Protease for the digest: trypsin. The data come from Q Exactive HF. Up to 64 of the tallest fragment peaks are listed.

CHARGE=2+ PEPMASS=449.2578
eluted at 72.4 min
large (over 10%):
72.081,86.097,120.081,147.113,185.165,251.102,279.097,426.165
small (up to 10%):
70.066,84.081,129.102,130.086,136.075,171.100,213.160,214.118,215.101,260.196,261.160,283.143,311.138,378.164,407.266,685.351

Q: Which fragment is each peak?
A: 86.097 L/I immonium, 185.165 a2, 72.081 V immonium, 279.097 int. DY, 120.081 F immonium, 251.102 int. DY-CO, 147.113 y1, 426.165 int. DYF, 260.196 y2, 129.102 y1-H2O, 136.075 Y immonium, 407.266 y3, 130.086 y1-NH3, 685.351 y5, 84.081 K-NH3 immonium, 378.164 int. VDY, 213.160 b2, 311.138 int. YF, 283.143 int. YF-CO, 261.160 int. FI, 215.101 int. VD

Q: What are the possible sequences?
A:
1. LVDYFIK | probable

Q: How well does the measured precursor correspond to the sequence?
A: The mass error is +0.3 ppm, as the calculated m/z is 449.2577.

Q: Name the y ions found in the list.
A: y1, y2, y3 and y5.

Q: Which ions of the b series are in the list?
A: b2.